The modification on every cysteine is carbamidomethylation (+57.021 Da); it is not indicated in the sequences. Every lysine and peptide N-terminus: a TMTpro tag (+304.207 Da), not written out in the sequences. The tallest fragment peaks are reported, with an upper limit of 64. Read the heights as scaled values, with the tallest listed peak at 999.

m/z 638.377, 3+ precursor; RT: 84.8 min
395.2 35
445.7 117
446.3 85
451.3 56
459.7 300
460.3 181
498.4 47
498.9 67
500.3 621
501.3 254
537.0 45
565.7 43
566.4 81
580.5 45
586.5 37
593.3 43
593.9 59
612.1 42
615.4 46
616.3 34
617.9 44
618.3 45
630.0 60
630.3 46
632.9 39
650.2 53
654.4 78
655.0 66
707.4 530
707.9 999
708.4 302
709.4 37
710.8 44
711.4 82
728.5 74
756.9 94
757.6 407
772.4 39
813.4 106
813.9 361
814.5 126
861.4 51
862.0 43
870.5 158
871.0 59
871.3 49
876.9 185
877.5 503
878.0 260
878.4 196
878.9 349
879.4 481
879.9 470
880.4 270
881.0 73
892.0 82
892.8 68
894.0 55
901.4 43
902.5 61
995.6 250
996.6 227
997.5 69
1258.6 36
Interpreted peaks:
500.3  y4
615.4  y5
728.5  y6
995.6  y9
498.4  y9++
395.2  b4++
459.7  b5++
537.0  b7++
593.3  b8++
707.4  b10++
756.9  b11++
813.9  b12++
711.4  y6-NH3
772.4  b4-NH3
901.4  b5-NH3
501.3  y4 M+1
Putative peptide: AREQEPGLLDVLIR 99%
Modifications: only the fixed ones
Share of listed intensity explained: 29%
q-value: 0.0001
Source protein: Beta-lactamase (KY5_5681c, A0A291QG68)
Residues: 96-109
Observed mass: 1912.109 Da
Residues whose order the peaks leave open: A1-Q4, P6-G7, I13-R14

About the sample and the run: The specimen is from Streptomyces formicae. The sample: material: whole-cell biomass; medium: SFM agar; time: 5 days growth. The digest was prepared with trypsin. The peptide ions were fragmented by CID; the mass spectrometer was Orbitrap Eclipse. Fragment m/z values are accurate only to about 0.5.